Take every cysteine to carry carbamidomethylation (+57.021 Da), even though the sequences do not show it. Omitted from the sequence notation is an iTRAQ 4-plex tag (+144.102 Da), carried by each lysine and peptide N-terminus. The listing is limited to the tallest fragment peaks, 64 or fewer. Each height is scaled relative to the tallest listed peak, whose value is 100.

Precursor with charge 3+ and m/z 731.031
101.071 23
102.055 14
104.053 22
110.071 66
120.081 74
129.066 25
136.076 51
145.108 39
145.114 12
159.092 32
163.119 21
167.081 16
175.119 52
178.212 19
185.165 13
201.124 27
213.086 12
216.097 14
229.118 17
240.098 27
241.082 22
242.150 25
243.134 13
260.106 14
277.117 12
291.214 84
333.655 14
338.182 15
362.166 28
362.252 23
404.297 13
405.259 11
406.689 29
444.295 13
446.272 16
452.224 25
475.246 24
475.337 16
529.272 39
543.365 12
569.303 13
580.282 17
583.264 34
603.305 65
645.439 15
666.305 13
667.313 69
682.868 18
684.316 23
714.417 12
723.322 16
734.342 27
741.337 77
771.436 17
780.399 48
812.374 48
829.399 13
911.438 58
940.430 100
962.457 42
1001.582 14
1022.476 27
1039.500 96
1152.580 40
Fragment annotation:
mz,ion
101.071,immonium Q
104.053,immonium M
129.066,int GA
136.076,immonium Y
145.108,whole tag
175.119,y1
201.124,int LS
216.097,int SQ
242.150,int IQ
260.106,int QM
338.182,y2
452.224,b3
580.282,y4
583.264,b4
666.305,b5-H2O
667.313,y5
684.316,b5
723.322,b6-H2O
741.337,b6
780.399,y6
812.374,b7
911.438,y7
940.430,b8
1022.476,b9-NH3
1039.500,b9
1152.580,b10
Proposed peptide: YSGMTGAQVIQMLSQNYR [confident]
PTMs: only the fixed ones
Elemental formula: C91[13C]3H151N26[15N]O29S2
Matched intensity: 52%
Cleavages seen: 14 of 17
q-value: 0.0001
Species: Mus musculus
Observed mass: 2190.071 Da
Residues whose order the peaks leave open: Y1-G3, Q15-N16

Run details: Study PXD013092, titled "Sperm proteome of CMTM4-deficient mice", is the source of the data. Material from Mus musculus was analysed. The sample: material: sperm; itraq mix: Cmtm4 knockout and wild type. Cleaved with trypsin. MS/MS acquired on Q Exactive.